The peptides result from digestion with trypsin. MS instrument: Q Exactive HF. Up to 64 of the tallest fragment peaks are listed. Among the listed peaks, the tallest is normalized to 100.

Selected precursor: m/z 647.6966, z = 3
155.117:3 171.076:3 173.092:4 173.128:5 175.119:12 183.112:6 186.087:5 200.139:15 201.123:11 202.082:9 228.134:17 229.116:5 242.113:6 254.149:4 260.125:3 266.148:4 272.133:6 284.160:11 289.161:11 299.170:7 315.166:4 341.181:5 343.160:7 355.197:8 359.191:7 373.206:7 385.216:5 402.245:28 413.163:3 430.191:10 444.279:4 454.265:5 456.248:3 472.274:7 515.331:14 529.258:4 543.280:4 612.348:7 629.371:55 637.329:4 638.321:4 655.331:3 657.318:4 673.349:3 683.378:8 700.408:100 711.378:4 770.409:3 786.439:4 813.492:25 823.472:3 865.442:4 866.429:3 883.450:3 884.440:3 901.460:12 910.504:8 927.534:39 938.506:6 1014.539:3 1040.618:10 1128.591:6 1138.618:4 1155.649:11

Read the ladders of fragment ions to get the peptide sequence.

With a charge of 3+, the precursor at m/z 647.6966 amounts to 1940.068 Da as a neutral molecule.

y-ion series, C-terminus onward, starting at 19.018 (water plus a proton):
y1 175.119: +156.101 = R
y2 289.161: +114.042 = N
y3 402.245: +113.084 = L/I
y4 515.331: +113.086 = L/I
y5 629.371: +114.040 = N
y6 700.408: +71.037 = A
y7 813.492: +113.084 = L/I
y8 927.534: +114.042 = N
y9 1040.618: +113.084 = L/I
y10 1155.649: +115.031 = D
From the end of the y ladder to the whole peptide (MH+): 785.43 = a stretch of undetermined residues

Series: b; read from: N-terminus; start: a proton (1.007):
b2 201.123: +200.116 = maybe L/I + S, or T + V; order not shown
b4 373.206: +172.083 = maybe A + T; order not shown
b5 472.274: +99.068 = V
b7 673.349: +201.075 = maybe N + S; order not shown
b8 786.439: +113.090 = L/I
b9 901.460: +115.021 = D
b10 1014.539: +113.079 = L/I
b11 1128.591: +114.052 = N

The steps fix [gap 200.116][gap 172.083]V[gap 201.075]LDLNLANLLNR, where a mass stands for residues that they leave open. L is written for L/I.

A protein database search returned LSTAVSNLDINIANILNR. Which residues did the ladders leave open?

- LS: calculated 200.116, observed 200.116
- TA: calculated 172.085, observed 172.083
- SN: calculated 201.075, observed 201.075
Calculated mass 1940.069 Da; observed 1940.068 Da.

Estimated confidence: confident, 99%
Fragment assignments: 173.092 -> int(TA), 173.128 -> a(2), 175.119 -> y(1), 183.112 -> b(2)-H2O, 186.087 -> int(AN), 200.139 -> int(NL-CO), 201.123 -> b(2), 202.082 -> int(SN), 228.134 -> int(NL), 229.116 -> int(LD), 242.113 -> int(STA-H2O), 260.125 -> int(STA), 272.133 -> y(2)-NH3, 284.160 -> b(3)-H2O, 289.161 -> y(2), 299.170 -> int(NIA), 315.166 -> int(SNL), 343.160 -> int(NLD), 355.197 -> b(4)-H2O, 359.191 -> int(STAV), 373.206 -> b(4), 385.216 -> y(3)-NH3, 402.245 -> y(3), 430.191 -> int(SNLD), 444.279 -> a(5), 454.265 -> b(5)-H2O, 472.274 -> b(5), 515.331 -> y(4), 612.348 -> y(5)-NH3, 629.371 -> y(5), 673.349 -> b(7), 683.378 -> y(6)-NH3, 700.408 -> y(6), 786.439 -> b(8), 813.492 -> y(7), 883.450 -> b(9)-H2O, 884.440 -> b(9)-NH3, 901.460 -> b(9), 910.504 -> y(8)-NH3, 927.534 -> y(8), 1014.539 -> b(10), 1040.618 -> y(9), 1128.591 -> b(11), 1138.618 -> y(10)-NH3, 1155.649 -> y(10)